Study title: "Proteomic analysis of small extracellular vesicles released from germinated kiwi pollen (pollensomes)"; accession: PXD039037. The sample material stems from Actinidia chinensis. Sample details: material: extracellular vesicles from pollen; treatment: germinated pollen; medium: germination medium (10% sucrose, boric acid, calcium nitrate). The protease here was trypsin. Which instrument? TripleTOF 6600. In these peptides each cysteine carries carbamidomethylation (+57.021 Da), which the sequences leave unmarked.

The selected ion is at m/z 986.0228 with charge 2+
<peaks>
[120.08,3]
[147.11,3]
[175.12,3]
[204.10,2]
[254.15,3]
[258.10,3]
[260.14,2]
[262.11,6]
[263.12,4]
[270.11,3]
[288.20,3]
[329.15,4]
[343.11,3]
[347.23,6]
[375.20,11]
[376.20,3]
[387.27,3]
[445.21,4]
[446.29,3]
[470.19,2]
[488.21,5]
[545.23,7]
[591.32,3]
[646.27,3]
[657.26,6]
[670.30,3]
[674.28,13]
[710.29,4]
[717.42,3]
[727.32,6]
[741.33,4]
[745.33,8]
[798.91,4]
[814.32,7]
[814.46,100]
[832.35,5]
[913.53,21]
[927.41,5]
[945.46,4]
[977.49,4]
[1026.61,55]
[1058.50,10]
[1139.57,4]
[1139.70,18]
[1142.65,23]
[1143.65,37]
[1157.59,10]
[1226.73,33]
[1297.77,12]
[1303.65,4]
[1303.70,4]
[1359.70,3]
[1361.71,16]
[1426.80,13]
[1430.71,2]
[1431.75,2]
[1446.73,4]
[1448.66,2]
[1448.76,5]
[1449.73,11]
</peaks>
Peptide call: WTEQEASILVPGDVVSIK, confident
Monoisotopic mass: 1970.0361 Da
Mass error: -2.5 ppm
Explained intensity: 63%
Bond coverage: 10 of 17
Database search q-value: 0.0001
Source protein: Plasma membrane ATPase (CEY00_Acc26895, A0A2R6PVR0)
Species: Actinidia chinensis
Measured neutral mass: 1970.031 Da
Annotated peaks: 260.14 a(2), 270.11 internal PGD, 329.15 internal QEA, 347.23 y(3), 446.29 y(4), 545.23 b(4), 657.26 b(5)-NH3, 674.28 b(5), 717.42 y(7), 745.33 b(6), 814.32 b(7)-H2O, 814.46 y(8), 832.35 b(7), 913.53 y(9), 927.41 b(8)-H2O, 977.49 parent-NH3++, 1026.61 y(10), 1058.50 b(9), 1139.57 b(10)-H2O, 1139.70 y(11), 1157.59 b(10), 1226.73 y(12), 1297.77 y(13), 1426.80 y(14)
Looks chimeric with: FNIFSGCPSGQTATIVLR (2+, m/z 984.50): 175.12 y(1), 375.20 b(3), 387.27 y(3), 1142.65 y(11), 1359.70 y(13), 1446.73 y(14)